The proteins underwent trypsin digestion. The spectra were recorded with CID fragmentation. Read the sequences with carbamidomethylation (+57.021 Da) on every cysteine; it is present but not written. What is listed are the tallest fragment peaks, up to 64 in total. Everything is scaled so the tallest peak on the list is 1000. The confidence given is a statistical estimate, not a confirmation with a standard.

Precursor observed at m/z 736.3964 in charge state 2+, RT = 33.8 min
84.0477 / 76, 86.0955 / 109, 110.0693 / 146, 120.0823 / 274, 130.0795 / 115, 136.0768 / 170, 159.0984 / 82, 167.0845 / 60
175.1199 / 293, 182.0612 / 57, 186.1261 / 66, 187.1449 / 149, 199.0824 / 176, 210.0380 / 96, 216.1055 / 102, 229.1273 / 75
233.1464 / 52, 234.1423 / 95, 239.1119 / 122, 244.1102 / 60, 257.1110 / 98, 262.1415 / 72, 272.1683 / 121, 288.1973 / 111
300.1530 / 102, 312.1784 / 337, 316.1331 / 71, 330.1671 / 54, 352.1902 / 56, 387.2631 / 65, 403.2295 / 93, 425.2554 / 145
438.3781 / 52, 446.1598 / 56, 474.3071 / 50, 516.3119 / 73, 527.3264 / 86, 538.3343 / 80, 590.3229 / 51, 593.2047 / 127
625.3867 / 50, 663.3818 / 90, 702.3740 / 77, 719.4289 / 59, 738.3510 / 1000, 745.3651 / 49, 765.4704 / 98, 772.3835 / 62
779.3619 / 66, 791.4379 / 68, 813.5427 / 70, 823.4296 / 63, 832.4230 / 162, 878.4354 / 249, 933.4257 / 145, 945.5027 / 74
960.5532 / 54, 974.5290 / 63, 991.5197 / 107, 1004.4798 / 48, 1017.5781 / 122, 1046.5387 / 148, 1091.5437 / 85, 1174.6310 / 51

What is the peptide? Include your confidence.
LAIQTISDNLDLR
Assignment confidence: fairly confident, 90%

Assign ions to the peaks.
86.0955 is L/I immonium; 175.1199 is y1; 288.1973 is y2; 403.2295 is y3; 516.3119 is y4; 527.3264 is b5; 832.4230 is y7; 945.5027 is y8; 1046.5387 is y9

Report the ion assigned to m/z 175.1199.
Peak at m/z 175.1199, assigned y1: the last residue (R), charge 1+.

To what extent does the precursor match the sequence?
Error in ppm: -17.6 (calculated m/z 736.4094).

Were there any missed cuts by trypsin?
Missed sites: 0.

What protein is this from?
Poly(A) polymerase gamma (PAPOLG, Q9BWT3), residues 172 to 184.